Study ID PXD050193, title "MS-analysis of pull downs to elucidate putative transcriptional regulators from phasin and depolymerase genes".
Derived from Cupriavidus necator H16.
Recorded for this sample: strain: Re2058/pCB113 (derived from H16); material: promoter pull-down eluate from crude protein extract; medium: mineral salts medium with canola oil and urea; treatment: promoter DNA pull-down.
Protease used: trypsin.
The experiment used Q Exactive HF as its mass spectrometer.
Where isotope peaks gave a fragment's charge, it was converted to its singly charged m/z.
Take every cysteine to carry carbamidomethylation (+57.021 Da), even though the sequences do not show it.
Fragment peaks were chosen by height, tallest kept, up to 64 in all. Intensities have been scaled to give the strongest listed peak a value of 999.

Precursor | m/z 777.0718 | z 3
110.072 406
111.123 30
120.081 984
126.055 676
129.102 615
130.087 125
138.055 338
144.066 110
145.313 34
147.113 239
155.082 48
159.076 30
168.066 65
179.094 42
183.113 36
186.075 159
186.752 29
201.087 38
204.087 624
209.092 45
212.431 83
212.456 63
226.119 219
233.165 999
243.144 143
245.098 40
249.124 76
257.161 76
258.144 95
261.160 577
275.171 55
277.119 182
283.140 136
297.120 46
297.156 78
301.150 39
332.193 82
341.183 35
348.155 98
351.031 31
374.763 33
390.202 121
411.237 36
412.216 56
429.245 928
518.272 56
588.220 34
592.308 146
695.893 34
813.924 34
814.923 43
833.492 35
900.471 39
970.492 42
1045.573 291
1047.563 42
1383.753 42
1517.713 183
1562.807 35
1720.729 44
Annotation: {"147.113": "y1", "275.171": "y2", "332.193": "y3", "429.245": "y4", "592.308": "y5", "833.492": "y7", "1045.573": "y9", "813.924": "y14++", "261.160": "b2", "390.202": "b3", "129.102": "y1-H2O", "130.087": "y1-NH3", "257.161": "y2-H2O", "258.144": "y2-NH3", "411.237": "y4-H2O", "412.216": "y4-NH3", "233.165": "a2", "155.082": "internal-PG", "201.087": "internal-EA", "243.144": "internal-NK", "249.124": "internal-FE-CO", "277.119": "internal-FE", "283.140": "internal-PGQ", "341.183": "internal-PDK", "348.155": "internal-FEA", "110.072": "Imm-H", "120.081": "Imm-F"}
Match: IFEANKPM(ox)LSHPDKIYPGQK
Assignment confidence: confident, 99%
Modifications: oxidation on M8 | Monoisotopic mass: 2328.1936 Da | Precursor mass error: -0.0 ppm | Intensity explained: 66% | Taxon: Cupriavidus necator